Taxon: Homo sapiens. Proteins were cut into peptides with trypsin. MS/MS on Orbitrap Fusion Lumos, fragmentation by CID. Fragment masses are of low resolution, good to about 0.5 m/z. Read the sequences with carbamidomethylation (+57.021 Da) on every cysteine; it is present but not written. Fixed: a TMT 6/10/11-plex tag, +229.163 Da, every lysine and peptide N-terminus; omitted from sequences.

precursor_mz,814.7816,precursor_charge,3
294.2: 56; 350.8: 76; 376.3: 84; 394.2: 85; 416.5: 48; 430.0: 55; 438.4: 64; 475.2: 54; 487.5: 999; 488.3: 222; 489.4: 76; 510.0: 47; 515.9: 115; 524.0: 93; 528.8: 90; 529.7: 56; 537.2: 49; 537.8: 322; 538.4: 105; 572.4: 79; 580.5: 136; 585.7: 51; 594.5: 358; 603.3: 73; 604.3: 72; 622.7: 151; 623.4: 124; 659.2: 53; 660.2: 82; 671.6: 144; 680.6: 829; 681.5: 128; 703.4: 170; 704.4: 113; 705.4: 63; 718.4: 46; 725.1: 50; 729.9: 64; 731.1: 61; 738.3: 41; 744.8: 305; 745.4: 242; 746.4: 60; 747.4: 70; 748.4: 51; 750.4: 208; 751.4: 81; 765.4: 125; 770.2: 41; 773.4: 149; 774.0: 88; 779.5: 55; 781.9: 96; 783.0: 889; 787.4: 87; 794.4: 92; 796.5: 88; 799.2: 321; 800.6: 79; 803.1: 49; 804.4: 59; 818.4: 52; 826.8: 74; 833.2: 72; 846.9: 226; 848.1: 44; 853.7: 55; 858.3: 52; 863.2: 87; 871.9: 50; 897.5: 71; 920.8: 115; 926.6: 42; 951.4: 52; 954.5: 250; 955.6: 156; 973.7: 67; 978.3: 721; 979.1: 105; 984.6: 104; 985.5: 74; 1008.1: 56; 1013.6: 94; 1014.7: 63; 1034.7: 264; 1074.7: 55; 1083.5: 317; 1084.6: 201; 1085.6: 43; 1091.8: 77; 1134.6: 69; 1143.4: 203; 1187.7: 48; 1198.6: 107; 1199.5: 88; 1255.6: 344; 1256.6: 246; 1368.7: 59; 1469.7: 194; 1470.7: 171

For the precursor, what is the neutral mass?
Taking the proton mass 1.00728 off the m/z and then multiplying by 3 gives 2441.323 Da.

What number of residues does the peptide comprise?
18 residues.

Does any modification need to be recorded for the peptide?
The answer is no.

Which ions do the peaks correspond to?
487.5 is b5^2, 680.6 is b9^2, 978.3 is b14^2, 594.5 is b7^2, 1255.6 is y11, 537.8 is b6^2, 1083.5 is y9, 744.8 is b10^2, 1034.7 is b15^2, 954.5 is y8, 1256.6 is y11 M+1, 846.9 is b12^2, 488.3 is y4, 750.4 is y6, 1084.6 is y9 M+1, 1469.7 is y13, 1470.7 is y13 M+1, 773.4 is b11^2, 671.6 is b9-H2O^2, 920.8 is b13^2, 1198.6 is y10, 1199.5 is y10 M+1, 787.4 is b3, 394.2 is b3^2, 751.4 is y6 M+1, 350.8 is b2^2, 489.4 is y4 M+1, 603.3 is y5, 897.5 is y7, 1134.6 is b17^2, 973.7 is b5, 1368.7 is y12, 294.2 is b1^2, 1074.7 is b6, 871.9 is y16^2, 1187.7 is b7

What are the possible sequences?
* KISADTIGDEGFFDLLSR, confident